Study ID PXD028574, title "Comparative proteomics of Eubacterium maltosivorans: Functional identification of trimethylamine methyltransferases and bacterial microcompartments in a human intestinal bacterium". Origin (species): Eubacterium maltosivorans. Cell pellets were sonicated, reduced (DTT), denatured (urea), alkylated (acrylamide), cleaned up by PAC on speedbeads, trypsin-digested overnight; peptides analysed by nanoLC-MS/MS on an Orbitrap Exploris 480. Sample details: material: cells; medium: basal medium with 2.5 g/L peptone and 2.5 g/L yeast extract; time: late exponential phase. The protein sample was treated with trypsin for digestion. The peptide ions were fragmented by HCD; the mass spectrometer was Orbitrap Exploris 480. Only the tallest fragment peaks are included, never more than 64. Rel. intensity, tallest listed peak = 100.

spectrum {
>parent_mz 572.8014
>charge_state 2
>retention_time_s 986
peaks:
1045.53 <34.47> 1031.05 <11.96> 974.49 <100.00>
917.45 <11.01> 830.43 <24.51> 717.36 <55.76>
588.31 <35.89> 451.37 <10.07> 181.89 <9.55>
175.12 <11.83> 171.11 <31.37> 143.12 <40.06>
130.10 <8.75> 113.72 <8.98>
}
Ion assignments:
143.12	a2+
171.11	b2+
175.12	y1+
588.31	y5+
717.36	y6+
830.43	y7+
917.45	y8+
974.49	y9+
1045.53	y10+
Candidates:
1. VAGSLENAIDR (99%)
Modifications: none | Share of listed intensity explained: 87% | Bond coverage: 7 of 10 | Protein match: Lactate utilization protein (CPZ25_015360, A0A4P9CAM1) | Location: 140-150 | Protein's organism: Eubacterium maltosivorans | Neutral mass: 1143.588 Da | Order not fixed by the main ion series: N7-D10